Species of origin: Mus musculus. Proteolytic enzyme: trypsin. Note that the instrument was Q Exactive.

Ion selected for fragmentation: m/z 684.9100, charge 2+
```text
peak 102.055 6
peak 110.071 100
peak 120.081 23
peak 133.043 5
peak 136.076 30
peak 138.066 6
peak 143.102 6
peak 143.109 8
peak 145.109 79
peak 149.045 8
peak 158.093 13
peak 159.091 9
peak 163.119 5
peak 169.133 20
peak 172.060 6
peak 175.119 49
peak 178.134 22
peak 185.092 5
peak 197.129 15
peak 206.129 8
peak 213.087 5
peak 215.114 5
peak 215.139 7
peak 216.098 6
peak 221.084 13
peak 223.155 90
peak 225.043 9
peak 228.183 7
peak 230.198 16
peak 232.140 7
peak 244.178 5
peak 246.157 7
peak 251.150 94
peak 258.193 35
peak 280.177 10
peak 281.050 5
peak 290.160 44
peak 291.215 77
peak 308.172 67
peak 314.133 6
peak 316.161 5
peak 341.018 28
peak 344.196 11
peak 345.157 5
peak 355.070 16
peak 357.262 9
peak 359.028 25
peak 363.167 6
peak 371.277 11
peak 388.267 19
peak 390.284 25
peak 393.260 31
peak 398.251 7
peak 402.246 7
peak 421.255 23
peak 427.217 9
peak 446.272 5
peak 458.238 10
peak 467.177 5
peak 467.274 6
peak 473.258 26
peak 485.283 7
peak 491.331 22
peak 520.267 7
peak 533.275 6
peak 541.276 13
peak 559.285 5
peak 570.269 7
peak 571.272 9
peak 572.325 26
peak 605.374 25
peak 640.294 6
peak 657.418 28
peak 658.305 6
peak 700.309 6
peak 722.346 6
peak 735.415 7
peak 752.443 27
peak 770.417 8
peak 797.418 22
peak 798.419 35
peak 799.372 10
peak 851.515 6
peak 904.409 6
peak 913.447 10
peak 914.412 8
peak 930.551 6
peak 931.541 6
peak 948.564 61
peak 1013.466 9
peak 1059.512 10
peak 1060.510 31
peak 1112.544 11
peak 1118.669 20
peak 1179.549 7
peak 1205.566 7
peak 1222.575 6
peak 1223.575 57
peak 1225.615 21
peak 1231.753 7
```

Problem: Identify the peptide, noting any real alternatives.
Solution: HLGLPVFNTVK[iTRAQ4plex], 0.99

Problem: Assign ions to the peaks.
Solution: y(1) (291.215), y(2) (390.284), y(3) (491.331), y(4) (605.374), y(5) (752.443), y(6) (851.515), y(7) (948.564), y(9) (1118.669), y(10) (1231.753), b(2) (251.150), b(3) (308.172), b(4) (421.255), y(5)-NH3 (735.415), y(7)-H2O (930.551), y(7)-NH3 (931.541), b(3)-H2O (290.160), a(2) (223.155), a(3) (280.177), a(4) (393.260), int(PV-CO) (169.133), int(PV) (197.129), int(NT) (216.098), int(PVF) (344.196), int(FNT-H2O) (345.157), int(FNT) (363.167), int(PVFN) (458.238), int(PVFNT) (559.285), imm(H) (110.071), imm(F) (120.081), intact tag (145.109)

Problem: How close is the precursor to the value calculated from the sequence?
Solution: The mass error is +0.5 ppm, as the calculated m/z is 684.9096.